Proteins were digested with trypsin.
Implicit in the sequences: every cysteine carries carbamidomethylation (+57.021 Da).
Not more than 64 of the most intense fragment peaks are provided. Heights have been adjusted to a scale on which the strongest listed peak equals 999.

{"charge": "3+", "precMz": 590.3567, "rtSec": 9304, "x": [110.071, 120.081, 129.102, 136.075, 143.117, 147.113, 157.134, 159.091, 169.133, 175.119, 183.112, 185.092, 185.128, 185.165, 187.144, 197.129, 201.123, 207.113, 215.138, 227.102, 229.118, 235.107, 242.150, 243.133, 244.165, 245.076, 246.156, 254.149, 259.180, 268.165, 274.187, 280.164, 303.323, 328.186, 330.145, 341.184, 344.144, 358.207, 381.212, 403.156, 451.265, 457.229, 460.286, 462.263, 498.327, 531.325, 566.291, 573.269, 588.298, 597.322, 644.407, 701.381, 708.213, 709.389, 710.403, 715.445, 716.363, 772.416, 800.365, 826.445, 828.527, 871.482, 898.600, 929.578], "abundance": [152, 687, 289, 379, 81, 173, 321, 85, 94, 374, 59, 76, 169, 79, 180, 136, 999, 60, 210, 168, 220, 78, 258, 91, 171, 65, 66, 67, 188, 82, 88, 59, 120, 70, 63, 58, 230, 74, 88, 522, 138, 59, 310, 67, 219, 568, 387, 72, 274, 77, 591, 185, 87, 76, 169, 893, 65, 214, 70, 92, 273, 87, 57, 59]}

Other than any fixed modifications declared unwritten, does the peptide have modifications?
No, none.

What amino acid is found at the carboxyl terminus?
R = arginine.

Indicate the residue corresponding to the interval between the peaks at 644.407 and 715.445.
The gap equals 71.038 and corresponds to alanine (A), which has a residue mass of 71.037.

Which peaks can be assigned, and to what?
[(175.119, "y_1 +R"), (246.156, "y_2 +A"), (460.286, "y_4 +TL"), (531.325, "y_5 +A"), (644.407, "y_6 +I"), (715.445, "y_7 +A"), (828.527, "y_8 +I"), (929.578, "y_9 +T"), (242.150, "b_2 +IQ"), (709.389, "b_7-H2O")]

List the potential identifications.
IQTLSPSLTIAIATLAR
Estimated confidence: 99%

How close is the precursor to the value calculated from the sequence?
The m/z calculates to 590.3559, so the error is +1.4 ppm.